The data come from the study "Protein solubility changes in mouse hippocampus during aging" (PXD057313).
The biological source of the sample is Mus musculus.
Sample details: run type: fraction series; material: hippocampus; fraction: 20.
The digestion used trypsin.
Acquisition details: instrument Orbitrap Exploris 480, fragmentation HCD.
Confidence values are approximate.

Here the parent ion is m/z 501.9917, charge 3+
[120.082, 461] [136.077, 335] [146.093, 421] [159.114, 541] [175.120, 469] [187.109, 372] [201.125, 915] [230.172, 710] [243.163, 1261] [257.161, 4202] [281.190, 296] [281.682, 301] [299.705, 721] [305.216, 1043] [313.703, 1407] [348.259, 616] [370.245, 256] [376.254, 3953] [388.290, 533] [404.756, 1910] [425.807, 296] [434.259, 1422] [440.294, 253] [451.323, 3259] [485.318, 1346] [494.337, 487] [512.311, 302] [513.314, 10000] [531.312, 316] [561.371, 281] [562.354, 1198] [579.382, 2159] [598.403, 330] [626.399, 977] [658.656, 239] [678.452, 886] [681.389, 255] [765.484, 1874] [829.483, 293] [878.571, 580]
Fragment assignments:
159.11 internal-SV-CO
187.11 internal-SV
201.13 internal-LS
257.16 b2²⁺
281.68 y2-NH3²⁺
305.22 tag ion
313.70 b3²⁺
348.26 a1
370.25 b4²⁺
376.25 b1
404.76 b5-H2O²⁺
451.32 y1
485.32 a2
513.31 b2
561.37 y2-H2O
562.35 y2-NH3
579.38 y2
598.40 a3
626.40 b3
678.45 y3
765.48 y4
878.57 y5
Leading candidate: (+304.21)-AHILSVQK(+304.21)
Confidence: confident
Mods: a TMTpro tag on the N-terminus and a TMTpro tag on K8
Chemical formula: C56[13C]14H120N14[15N]4O17
Theoretical neutral mass: 1502.9430 Da
Explained intensity: 81%
Organism: Mus musculus